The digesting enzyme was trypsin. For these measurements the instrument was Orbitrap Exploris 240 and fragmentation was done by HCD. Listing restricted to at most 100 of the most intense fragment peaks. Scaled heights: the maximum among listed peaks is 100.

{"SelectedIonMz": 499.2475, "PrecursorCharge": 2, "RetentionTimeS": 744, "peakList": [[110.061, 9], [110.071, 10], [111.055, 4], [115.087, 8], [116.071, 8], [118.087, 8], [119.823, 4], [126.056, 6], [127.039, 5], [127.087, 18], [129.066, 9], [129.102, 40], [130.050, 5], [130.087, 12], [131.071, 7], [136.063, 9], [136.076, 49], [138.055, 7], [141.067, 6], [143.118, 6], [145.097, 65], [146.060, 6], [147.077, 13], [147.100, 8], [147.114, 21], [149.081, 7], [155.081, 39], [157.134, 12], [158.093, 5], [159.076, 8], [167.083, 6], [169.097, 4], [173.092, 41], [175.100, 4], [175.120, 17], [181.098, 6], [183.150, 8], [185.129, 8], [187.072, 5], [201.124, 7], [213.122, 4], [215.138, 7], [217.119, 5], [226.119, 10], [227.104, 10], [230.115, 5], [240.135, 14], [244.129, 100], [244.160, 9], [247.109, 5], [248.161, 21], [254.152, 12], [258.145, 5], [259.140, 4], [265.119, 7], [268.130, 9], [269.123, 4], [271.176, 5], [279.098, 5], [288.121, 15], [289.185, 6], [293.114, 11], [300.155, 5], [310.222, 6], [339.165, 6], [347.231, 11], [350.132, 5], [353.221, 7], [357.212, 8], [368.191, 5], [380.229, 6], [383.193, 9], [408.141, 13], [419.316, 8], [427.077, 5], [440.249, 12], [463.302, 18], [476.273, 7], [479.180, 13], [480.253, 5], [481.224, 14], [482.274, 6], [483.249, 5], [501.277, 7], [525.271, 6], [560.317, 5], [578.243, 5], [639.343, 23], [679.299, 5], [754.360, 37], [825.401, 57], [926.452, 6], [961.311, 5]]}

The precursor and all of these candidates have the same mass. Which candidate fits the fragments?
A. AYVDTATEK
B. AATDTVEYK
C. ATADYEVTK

Option C: ATADYEVTK. Totals of matched b and y ions: 2 for A, 5 for B and 10 for C.

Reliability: confident
Fragment assignments: 244.129 is b3 | 145.097 is a2 | 825.401 is y7 | 136.076 is imm. Y | 173.092 is b2 | 129.102 is y1-H2O | 155.081 is b2-H2O | 754.360 is y6 | 639.343 is y5 | 248.161 is y2 | 147.114 is y1 | 288.121 is int TAD | 479.180 is int ADYE | 408.141 is int DYE | 130.087 is y1-NH3 | 347.231 is y3 | 293.114 is int YE | 226.119 is b3-H2O | 159.076 is int AD-CO | 476.273 is y4 | 201.124 is int VT | 265.119 is int YE-CO | 926.452 is y8 | 187.072 is int AD | 279.098 is int DY